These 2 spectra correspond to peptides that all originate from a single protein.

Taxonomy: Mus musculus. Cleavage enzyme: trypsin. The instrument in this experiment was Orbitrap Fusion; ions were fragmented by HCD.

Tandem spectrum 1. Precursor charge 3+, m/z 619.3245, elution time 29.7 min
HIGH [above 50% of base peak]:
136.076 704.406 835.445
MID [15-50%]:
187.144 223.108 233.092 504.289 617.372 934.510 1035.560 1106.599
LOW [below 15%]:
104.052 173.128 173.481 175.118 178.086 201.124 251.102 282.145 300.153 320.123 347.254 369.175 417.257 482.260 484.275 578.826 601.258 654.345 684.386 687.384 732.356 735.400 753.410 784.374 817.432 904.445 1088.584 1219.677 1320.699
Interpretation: YSSPTTIATVMSLSK[GG]R
Chance of being right: 99%
Explained peaks:
m/z 104.052: imm M
m/z 136.076: imm Y
m/z 173.128: int. TV-CO
m/z 175.118: y1
m/z 201.124: int. TV
m/z 223.108: a2
m/z 233.092: b2-H2O
m/z 251.102: b2
m/z 282.145: int. PTT-H2O
m/z 300.153: int. PTT
m/z 320.123: b3-H2O
m/z 417.257: y2
m/z 484.275: int. PTTIA
m/z 504.289: y3
m/z 617.372: y4
m/z 687.384: y5-NH3
m/z 704.406: y5
m/z 732.356: b7-H2O
m/z 817.432: y6-H2O
m/z 835.445: y6
m/z 904.445: b9-H2O
m/z 934.510: y7
m/z 1035.560: y8
m/z 1088.584: y9-H2O
m/z 1106.599: y9
m/z 1219.677: y10

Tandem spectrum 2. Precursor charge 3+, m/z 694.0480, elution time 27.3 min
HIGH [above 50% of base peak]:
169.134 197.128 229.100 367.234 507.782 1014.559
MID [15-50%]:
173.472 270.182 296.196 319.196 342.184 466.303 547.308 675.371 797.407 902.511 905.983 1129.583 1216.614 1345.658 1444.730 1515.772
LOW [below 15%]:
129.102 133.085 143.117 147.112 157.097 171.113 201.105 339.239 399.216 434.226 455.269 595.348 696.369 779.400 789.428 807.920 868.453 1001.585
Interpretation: VGIPVVAVESDPK[GG]QLDTAK
Chance of being right: 99%
Explained peaks:
m/z 129.102: a2
m/z 143.117: int. GI-CO
m/z 147.112: y1
m/z 157.097: b2
m/z 169.134: int. PV-CO
m/z 171.113: int. GI
m/z 197.128: int. PV
m/z 270.182: b3
m/z 296.196: int. PVV
m/z 319.196: y3
m/z 339.239: a4
m/z 367.234: b4
m/z 434.226: y4
m/z 466.303: b5
m/z 507.782: y8(2+)
m/z 547.308: y5
m/z 595.348: int. PVVAVE
m/z 675.371: y6
m/z 696.369: int. PK[GG]QLD
m/z 807.920: y14(2+)
m/z 905.983: y16(2+)
m/z 1014.559: y8
m/z 1129.583: y9
m/z 1216.614: y10
m/z 1345.658: y11
m/z 1444.730: y12
m/z 1515.772: y13

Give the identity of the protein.
Peroxisomal bifunctional enzyme (Ehhadh, Q9DBM2).

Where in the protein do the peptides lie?
VGIPVVAVESDPKQLDTAK (317-335), YSSPTTIATVMSLSKR (445-460).

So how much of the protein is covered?
Residue count: 35 covered of 718 total (5%).